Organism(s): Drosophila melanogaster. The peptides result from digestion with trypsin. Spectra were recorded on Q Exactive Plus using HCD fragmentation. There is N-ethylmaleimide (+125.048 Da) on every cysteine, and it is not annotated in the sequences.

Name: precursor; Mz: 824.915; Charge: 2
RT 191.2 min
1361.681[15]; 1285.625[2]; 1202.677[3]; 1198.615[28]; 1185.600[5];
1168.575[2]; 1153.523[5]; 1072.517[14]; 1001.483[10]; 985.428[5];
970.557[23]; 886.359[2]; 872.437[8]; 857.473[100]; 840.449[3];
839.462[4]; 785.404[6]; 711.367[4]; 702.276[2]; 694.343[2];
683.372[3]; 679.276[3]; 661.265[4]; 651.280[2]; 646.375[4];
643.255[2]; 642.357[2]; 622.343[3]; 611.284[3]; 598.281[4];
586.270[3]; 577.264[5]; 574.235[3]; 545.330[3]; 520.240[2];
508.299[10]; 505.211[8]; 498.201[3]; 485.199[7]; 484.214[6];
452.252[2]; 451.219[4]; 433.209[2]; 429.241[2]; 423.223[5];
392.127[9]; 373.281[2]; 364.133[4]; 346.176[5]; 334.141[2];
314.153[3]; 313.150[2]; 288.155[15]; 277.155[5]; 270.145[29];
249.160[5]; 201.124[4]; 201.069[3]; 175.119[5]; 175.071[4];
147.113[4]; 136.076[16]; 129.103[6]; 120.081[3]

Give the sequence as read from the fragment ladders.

The precursor has m/z 824.915 and charge 2+, which gives a neutral mass of 1647.815 Da.

The y series goes from the C-terminus, and its starting value is water plus a proton (19.018):
y1 147.113: +128.095 = K
y3 373.281: +226.168 = a gap consistent with L/I + L/I
y5 545.330: +172.049 = a gap (could be D + G, in either order)
y6 646.375: +101.045 = T
y8 857.473: +211.098 = a gap (could be N + P, in either order)
y9 970.557: +113.084 = L/I
y10 1198.615: +228.058 = C(+125.05)
y11 1361.681: +163.066 = Y
Last y -> MH+ (whole peptide): 287.14 = a gap (could be M + R, or T + W, in either order)

b fragments, read from the N-terminus, starting with one proton (1.007):
b2 175.071: +174.064 = a gap consistent with S + S
b3 288.155: +113.084 = L/I
b4 451.219: +163.064 = Y
b5 679.276: +228.057 = C(+125.05)

Sequence with mass gaps: (174.064 Da)LYCL(211.098 Da)T(172.049 Da)(226.168 Da)K. Read L as L or I.

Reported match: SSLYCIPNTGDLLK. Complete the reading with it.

The gap of 174.064 is SS, calculated 174.064.
The gap of 211.098 is PN, calculated 211.096.
The gap of 172.049 is GD, calculated 172.048.
The gap of 226.168 is LL, calculated 226.168.
Whole peptide: calculated 1647.818 Da, measured 1647.815.

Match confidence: high, 99%
Fragment annotation: 129.10 is y1-H2O, 136.08 is imm Y, 147.11 is y1, 175.07 is b2, 201.12 is int. SL, 249.16 is int. LY-CO, 270.15 is b3-H2O, 277.16 is int. LY, 288.16 is b3, 313.15 is int. PNT, 364.13 is int. YC-CO, 373.28 is y3, 392.13 is int. YC, 423.22 is a4, 429.24 is y8^2, 433.21 is b4-H2O, 451.22 is b4, 485.20 is int. PNTGD, 505.21 is int. LYC, 545.33 is y5, 598.28 is int. PNTGDL, 646.38 is y6, 651.28 is a5, 661.27 is b5-H2O, 679.28 is b5, 839.46 is y8-H2O, 840.45 is y8-NH3, 857.47 is y8, 970.56 is y9, 1198.62 is y10, 1361.68 is y11